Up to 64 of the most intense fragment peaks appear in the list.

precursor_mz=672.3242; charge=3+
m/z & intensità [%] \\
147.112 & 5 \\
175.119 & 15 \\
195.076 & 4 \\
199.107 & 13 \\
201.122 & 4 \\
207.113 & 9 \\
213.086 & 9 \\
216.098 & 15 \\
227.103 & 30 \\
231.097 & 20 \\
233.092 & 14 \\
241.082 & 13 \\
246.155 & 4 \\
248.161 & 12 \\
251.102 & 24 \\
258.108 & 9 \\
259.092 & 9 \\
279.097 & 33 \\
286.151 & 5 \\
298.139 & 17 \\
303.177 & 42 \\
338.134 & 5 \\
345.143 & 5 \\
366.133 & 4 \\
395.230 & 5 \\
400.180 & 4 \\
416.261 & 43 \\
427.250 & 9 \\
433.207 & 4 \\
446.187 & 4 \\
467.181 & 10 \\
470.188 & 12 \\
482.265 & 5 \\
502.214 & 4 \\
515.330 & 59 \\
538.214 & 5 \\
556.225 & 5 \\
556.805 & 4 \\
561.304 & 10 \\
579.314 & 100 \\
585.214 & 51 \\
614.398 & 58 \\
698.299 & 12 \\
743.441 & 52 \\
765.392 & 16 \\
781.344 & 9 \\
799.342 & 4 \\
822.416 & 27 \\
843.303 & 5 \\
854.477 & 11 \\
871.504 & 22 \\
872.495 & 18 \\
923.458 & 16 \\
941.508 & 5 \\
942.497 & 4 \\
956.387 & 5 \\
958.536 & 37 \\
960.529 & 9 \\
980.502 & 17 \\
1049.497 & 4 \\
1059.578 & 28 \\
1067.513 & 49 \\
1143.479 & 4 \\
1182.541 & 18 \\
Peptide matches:
1. EEPEAGDDITSQEVVLGAR | 99%
Modified residues: none
Molecular formula: C83H135N23O35
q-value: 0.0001
Protein match: Porin (Bd0459, Q6MQK7)
Protein's organism: Bdellovibrio bacteriovorus
Residues whose order the peaks leave open: P3-A5, G6-D8
Fragment assignments:
y1: 175.119
y2: 246.155
y3: 303.177
y4: 416.261
y5: 515.330
y6: 614.398
y7: 743.441
y8: 871.504
y9: 958.536
y10: 1059.578
b2: 259.092
b5: 556.225
b8: 843.303
b9: 956.387
y3-NH3: 286.151
y8-NH3: 854.477
y8-H2O++: 427.250
y9-NH3: 941.508
b2-H2O: 241.082
b3-H2O: 338.134
b4-H2O: 467.181
b5-H2O: 538.214
a2: 231.097
internal EP-CO: 199.107
internal SQ: 216.098
internal EP: 227.103
internal QE: 258.108
internal PEA: 298.139
internal SQE: 345.143
internal TSQE: 446.187
internal PEAGD: 470.188
internal PEAGDD: 585.214
Probable second peptide in the scan: YDSGTGWPSFTK, charge 2, m/z 673.31; its peaks: y1 147.112, y2 248.161, b2 279.097, y3 395.230, y5 579.314, y6 765.392, y7 822.416, y8 923.458, y10 1067.513, y11 1182.541

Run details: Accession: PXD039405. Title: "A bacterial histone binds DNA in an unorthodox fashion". Recorded for this sample: organism: Bdellovibrio bacteriovorus; material: cells; extract: whole cell extract; method: Q Exactive, HCD, 120 min gradient. enzyme=trypsin. MS/MS fragmentation: HCD.